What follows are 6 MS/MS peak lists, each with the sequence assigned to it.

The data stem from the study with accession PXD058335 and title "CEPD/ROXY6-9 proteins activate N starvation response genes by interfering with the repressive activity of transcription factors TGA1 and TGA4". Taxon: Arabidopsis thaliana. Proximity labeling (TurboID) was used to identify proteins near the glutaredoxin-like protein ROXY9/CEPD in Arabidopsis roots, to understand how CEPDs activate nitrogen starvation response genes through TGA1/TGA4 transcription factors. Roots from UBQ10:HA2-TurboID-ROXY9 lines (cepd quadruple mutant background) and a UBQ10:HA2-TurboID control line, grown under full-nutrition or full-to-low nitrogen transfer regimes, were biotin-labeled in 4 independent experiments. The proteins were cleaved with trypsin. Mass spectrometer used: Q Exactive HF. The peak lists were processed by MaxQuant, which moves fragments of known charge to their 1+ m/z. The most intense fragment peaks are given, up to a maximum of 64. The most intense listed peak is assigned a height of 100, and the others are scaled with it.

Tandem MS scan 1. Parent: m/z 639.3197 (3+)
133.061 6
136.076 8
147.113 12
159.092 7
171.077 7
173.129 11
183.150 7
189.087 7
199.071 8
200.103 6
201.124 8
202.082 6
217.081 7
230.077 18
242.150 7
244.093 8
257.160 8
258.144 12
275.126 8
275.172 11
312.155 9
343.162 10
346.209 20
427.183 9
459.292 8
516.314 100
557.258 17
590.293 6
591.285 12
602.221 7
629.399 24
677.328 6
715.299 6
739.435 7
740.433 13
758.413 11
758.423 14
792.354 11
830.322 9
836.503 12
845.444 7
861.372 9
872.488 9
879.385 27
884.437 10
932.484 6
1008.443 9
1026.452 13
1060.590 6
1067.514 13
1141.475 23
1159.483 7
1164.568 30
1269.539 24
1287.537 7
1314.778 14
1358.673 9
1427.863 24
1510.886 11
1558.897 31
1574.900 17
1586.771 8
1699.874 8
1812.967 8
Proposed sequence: ESIDLHDSFDQIGLAQK (near certain)
PTMs: none; Backbone bonds with an ion: 11 of 16
Assigned peaks:
133.061 6 unassigned
136.076 8 unassigned
147.113 12 y1
159.092 7 unassigned
171.077 7 unassigned
173.129 11 int(SI-CO)
183.150 7 unassigned
189.087 7 a2
199.071 8 b2-H2O
200.103 6 int(AQ)
201.124 8 int(SI)
202.082 6 unassigned
217.081 7 b2
230.077 18 unassigned
242.150 7 int(QI)
244.093 8 int(DQ)
257.160 8 y2-H2O
258.144 12 y2-NH3
275.126 8 unassigned
275.172 11 y2
312.155 9 b3-H2O
343.162 10 unassigned
346.209 20 y3
427.183 9 b4-H2O
459.292 8 y4
516.314 100 y5
557.258 17 unassigned
590.293 6 unassigned
591.285 12 unassigned
602.221 7 unassigned
629.399 24 y6
677.328 6 b6-H2O
715.299 6 unassigned
739.435 7 unassigned
740.433 13 y7-NH3
758.413 11 unassigned
758.423 14 unassigned
792.354 11 b7-H2O
830.322 9 unassigned
836.503 12 unassigned
845.444 7 unassigned
861.372 9 unassigned
872.488 9 y8
879.385 27 b8-H2O
884.437 10 unassigned
932.484 6 unassigned
1008.443 9 unassigned
1026.452 13 b9-H2O
1060.590 6 unassigned
1067.514 13 unassigned
1141.475 23 b10-H2O
1159.483 7 b10
1164.568 30 unassigned
1269.539 24 b11-H2O
1287.537 7 b11
1314.778 14 unassigned
1358.673 9 y12
1427.863 24 unassigned
1510.886 11 unassigned
1558.897 31 unassigned
1574.900 17 unassigned
1586.771 8 y14
1699.874 8 y15
1812.967 8 unassigned

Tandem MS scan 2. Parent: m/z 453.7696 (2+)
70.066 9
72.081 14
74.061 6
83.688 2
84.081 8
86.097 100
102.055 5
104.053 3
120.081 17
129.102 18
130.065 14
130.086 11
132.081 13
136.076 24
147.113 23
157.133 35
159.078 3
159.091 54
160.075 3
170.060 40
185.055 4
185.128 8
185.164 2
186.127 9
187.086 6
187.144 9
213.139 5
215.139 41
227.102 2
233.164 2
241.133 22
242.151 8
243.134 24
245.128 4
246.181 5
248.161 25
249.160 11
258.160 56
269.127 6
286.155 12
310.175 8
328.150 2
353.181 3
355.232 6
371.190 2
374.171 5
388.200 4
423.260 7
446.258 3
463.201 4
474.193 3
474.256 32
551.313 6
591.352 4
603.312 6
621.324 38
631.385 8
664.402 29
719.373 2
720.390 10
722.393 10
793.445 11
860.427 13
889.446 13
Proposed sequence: LELQLYK (near certain)
PTMs: none; Backbone bonds with an ion: 6 of 6
Assigned peaks:
70.066 9 unassigned
72.081 14 unassigned
74.061 6 unassigned
83.688 2 unassigned
84.081 8 K-NH3 immonium
86.097 100 L/I immonium
102.055 5 E immonium
104.053 3 unassigned
120.081 17 unassigned
129.102 18 y1-H2O
130.065 14 unassigned
130.086 11 y1-NH3
132.081 13 unassigned
136.076 24 Y immonium
147.113 23 y1
157.133 35 unassigned
159.078 3 unassigned
159.091 54 unassigned
160.075 3 unassigned
170.060 40 unassigned
185.055 4 unassigned
185.128 8 unassigned
185.164 2 unassigned
186.127 9 unassigned
187.086 6 unassigned
187.144 9 unassigned
213.139 5 unassigned
215.139 41 a2
227.102 2 unassigned
233.164 2 unassigned
241.133 22 unassigned
242.151 8 unassigned
243.134 24 b2
245.128 4 unassigned
246.181 5 unassigned
248.161 25 unassigned
249.160 11 unassigned
258.160 56 unassigned
269.127 6 unassigned
286.155 12 unassigned
310.175 8 y2
328.150 2 unassigned
353.181 3 int(ELQ-H2O)
355.232 6 int(LQL)
371.190 2 int(ELQ)
374.171 5 unassigned
388.200 4 unassigned
423.260 7 y3
446.258 3 unassigned
463.201 4 unassigned
474.193 3 unassigned
474.256 32 unassigned
551.313 6 y4
591.352 4 unassigned
603.312 6 unassigned
621.324 38 unassigned
631.385 8 unassigned
664.402 29 y5
719.373 2 unassigned
720.390 10 unassigned
722.393 10 unassigned
793.445 11 y6
860.427 13 unassigned
889.446 13 unassigned

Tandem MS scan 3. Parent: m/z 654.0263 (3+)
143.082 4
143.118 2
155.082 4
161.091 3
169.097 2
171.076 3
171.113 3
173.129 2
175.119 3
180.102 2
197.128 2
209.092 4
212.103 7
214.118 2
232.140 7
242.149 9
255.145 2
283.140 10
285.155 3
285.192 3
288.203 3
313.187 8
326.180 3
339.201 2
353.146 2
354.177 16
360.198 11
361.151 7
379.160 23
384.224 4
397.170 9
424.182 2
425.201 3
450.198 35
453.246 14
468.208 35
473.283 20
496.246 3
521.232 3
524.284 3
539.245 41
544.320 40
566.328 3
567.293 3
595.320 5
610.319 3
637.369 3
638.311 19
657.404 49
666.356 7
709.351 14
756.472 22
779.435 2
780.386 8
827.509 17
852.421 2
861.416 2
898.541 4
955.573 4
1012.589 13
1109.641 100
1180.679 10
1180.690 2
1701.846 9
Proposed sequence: [Gln->pyro-Glu]-QPSTAAVAAAPGGAAVLALQGR (near certain)
PTMs: cyclisation to pyroglutamate on the N-terminus; Backbone bonds with an ion: 19 of 21
Assigned peaks:
143.082 4 int(AA)
143.118 2 int(AV-CO)
155.082 4 int(PG)
161.091 3 unassigned
169.097 2 int(AP)
171.076 3 unassigned
171.113 3 int(AV)
173.129 2 unassigned
175.119 3 y1
180.102 2 unassigned
197.128 2 unassigned
209.092 4 b2
212.103 7 int(PGG)
214.118 2 int(AAA)
232.140 7 y2
242.149 9 int(LQ)
255.145 2 unassigned
283.140 10 int(APGG)
285.155 3 unassigned
285.192 3 unassigned
288.203 3 unassigned
313.187 8 int(ALQ)
326.180 3 unassigned
339.201 2 unassigned
353.146 2 unassigned
354.177 16 int(PGGAA)
360.198 11 y3
361.151 7 unassigned
379.160 23 b4-H2O
384.224 4 unassigned
397.170 9 b4
424.182 2 unassigned
425.201 3 unassigned
450.198 35 b5-H2O
453.246 14 int(PGGAAV)
468.208 35 b5
473.283 20 y4
496.246 3 unassigned
521.232 3 b6-H2O
524.284 3 unassigned
539.245 41 b6
544.320 40 y5
566.328 3 unassigned
567.293 3 unassigned
595.320 5 unassigned
610.319 3 a7
637.369 3 unassigned
638.311 19 b7
657.404 49 y6
666.356 7 unassigned
709.351 14 b8
756.472 22 y7
779.435 2 unassigned
780.386 8 b9
827.509 17 y8
852.421 2 unassigned
861.416 2 unassigned
898.541 4 y9
955.573 4 y10
1012.589 13 y11
1109.641 100 y12
1180.679 10 y13
1180.690 2 unassigned
1701.846 9 unassigned

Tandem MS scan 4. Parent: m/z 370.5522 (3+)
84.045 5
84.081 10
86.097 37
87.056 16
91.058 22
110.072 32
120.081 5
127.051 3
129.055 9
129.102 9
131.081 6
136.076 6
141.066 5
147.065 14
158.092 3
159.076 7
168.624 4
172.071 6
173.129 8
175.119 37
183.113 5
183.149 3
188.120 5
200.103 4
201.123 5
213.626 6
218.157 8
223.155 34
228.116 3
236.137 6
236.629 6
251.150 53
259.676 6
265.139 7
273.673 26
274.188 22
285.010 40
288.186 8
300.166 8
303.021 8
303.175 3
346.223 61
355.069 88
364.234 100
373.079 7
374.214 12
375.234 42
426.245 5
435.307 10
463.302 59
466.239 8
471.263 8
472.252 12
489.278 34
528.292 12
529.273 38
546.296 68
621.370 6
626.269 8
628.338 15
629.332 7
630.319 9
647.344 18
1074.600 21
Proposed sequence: HILVTGNTVR (near certain)
PTMs: none; Backbone bonds with an ion: 8 of 9
Assigned peaks:
84.045 5 unassigned
84.081 10 unassigned
86.097 37 L/I immonium
87.056 16 N immonium
91.058 22 unassigned
110.072 32 H immonium
120.081 5 unassigned
127.051 3 unassigned
129.055 9 unassigned
129.102 9 unassigned
131.081 6 int(TG-CO)
136.076 6 unassigned
141.066 5 int(TG-H2O)
147.065 14 unassigned
158.092 3 y1-NH3
159.076 7 int(TG)
168.624 4 unassigned
172.071 6 int(GN)
173.129 8 int(VT-CO)
175.119 37 y1
183.113 5 int(VT-H2O)
183.149 3 unassigned
188.120 5 y3++
200.103 4 unassigned
201.123 5 int(VT)
213.626 6 unassigned
218.157 8 unassigned
223.155 34 a2
228.116 3 unassigned
236.137 6 y4-H2O++
236.629 6 y4-NH3++
251.150 53 b2
259.676 6 unassigned
265.139 7 y5-NH3++
273.673 26 b5-H2O++
274.188 22 y2
285.010 40 unassigned
288.186 8 unassigned
300.166 8 unassigned
303.021 8 unassigned
303.175 3 unassigned
346.223 61 b3-H2O
355.069 88 unassigned
364.234 100 b3
373.079 7 unassigned
374.214 12 unassigned
375.234 42 y3
426.245 5 unassigned
435.307 10 a4
463.302 59 b4
466.239 8 unassigned
471.263 8 y4-H2O
472.252 12 y4-NH3
489.278 34 y4
528.292 12 y5-H2O
529.273 38 y5-NH3
546.296 68 y5
621.370 6 b6
626.269 8 unassigned
628.338 15 unassigned
629.332 7 y6-H2O
630.319 9 y6-NH3
647.344 18 y6
1074.600 21 unassigned

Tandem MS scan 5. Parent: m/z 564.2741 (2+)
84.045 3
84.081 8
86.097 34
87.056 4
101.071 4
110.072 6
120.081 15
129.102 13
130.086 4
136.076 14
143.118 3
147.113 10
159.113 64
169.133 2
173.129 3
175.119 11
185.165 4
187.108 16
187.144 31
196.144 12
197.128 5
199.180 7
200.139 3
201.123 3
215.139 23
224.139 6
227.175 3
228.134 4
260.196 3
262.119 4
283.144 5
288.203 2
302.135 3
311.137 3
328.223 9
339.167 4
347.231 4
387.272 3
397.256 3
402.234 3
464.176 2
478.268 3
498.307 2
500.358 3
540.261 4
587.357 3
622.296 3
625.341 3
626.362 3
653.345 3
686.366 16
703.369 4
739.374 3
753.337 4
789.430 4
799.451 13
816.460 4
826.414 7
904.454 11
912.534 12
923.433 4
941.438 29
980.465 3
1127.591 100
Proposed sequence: SVDSNFMSIK (near certain)
PTMs: none; Backbone bonds with an ion: 8 of 9
Assigned peaks:
84.045 3 unassigned
84.081 8 K-NH3 immonium
86.097 34 L/I immonium
87.056 4 N immonium
101.071 4 unassigned
110.072 6 unassigned
120.081 15 F immonium
129.102 13 y1-H2O
130.086 4 y1-NH3
136.076 14 unassigned
143.118 3 unassigned
147.113 10 y1
159.113 64 a2
169.133 2 unassigned
173.129 3 unassigned
175.119 11 unassigned
185.165 4 unassigned
187.108 16 b2
187.144 31 unassigned
196.144 12 unassigned
197.128 5 unassigned
199.180 7 unassigned
200.139 3 unassigned
201.123 3 unassigned
215.139 23 unassigned
224.139 6 unassigned
227.175 3 unassigned
228.134 4 unassigned
260.196 3 y2
262.119 4 unassigned
283.144 5 unassigned
288.203 2 unassigned
302.135 3 b3
311.137 3 unassigned
328.223 9 unassigned
339.167 4 unassigned
347.231 4 y3
387.272 3 unassigned
397.256 3 unassigned
402.234 3 unassigned
464.176 2 int(DSNF)
478.268 3 y4
498.307 2 unassigned
500.358 3 unassigned
540.261 4 unassigned
587.357 3 unassigned
622.296 3 unassigned
625.341 3 y5
626.362 3 unassigned
653.345 3 unassigned
686.366 16 unassigned
703.369 4 unassigned
739.374 3 y6
753.337 4 unassigned
789.430 4 unassigned
799.451 13 unassigned
816.460 4 unassigned
826.414 7 y7
904.454 11 unassigned
912.534 12 unassigned
923.433 4 y8-H2O
941.438 29 y8
980.465 3 unassigned
1127.591 100 unassigned

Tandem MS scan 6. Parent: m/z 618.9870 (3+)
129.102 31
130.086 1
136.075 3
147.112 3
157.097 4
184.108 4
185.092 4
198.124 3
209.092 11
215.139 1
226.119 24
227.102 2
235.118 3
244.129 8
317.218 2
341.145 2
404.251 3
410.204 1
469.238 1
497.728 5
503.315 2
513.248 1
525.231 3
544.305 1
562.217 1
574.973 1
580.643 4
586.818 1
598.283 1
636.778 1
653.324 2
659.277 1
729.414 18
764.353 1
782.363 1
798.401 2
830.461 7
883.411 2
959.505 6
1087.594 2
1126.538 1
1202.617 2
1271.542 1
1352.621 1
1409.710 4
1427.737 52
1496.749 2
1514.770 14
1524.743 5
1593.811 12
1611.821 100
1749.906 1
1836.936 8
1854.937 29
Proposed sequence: DKPSPQDKETPEVSGLK (near certain)
PTMs: none; Backbone bonds with an ion: 13 of 16
Assigned peaks:
129.102 31 y1-H2O
130.086 1 y1-NH3
136.075 3 unassigned
147.112 3 y1
157.097 4 int(PS-CO)
184.108 4 unassigned
185.092 4 int(PS)
198.124 3 unassigned
209.092 11 unassigned
215.139 1 unassigned
226.119 24 b2-H2O
227.102 2 b2-NH3
235.118 3 unassigned
244.129 8 b2
317.218 2 y3
341.145 2 int(PQD)
404.251 3 y4
410.204 1 b4-H2O
469.238 1 int(PQDK)
497.728 5 unassigned
503.315 2 y5
513.248 1 b9++
525.231 3 int(PSPQD)
544.305 1 y10++
562.217 1 unassigned
574.973 1 unassigned
580.643 4 y16+++
586.818 1 unassigned
598.283 1 int(PQDKE)
636.778 1 unassigned
653.324 2 b6
659.277 1 unassigned
729.414 18 y7
764.353 1 unassigned
782.363 1 unassigned
798.401 2 unassigned
830.461 7 y8
883.411 2 unassigned
959.505 6 y9
1087.594 2 y10
1126.538 1 b10
1202.617 2 y11
1271.542 1 unassigned
1352.621 1 b12
1409.710 4 unassigned
1427.737 52 y13
1496.749 2 y14-H2O
1514.770 14 y14
1524.743 5 unassigned
1593.811 12 y15-H2O
1611.821 100 y15
1749.906 1 unassigned
1836.936 8 unassigned
1854.937 29 prec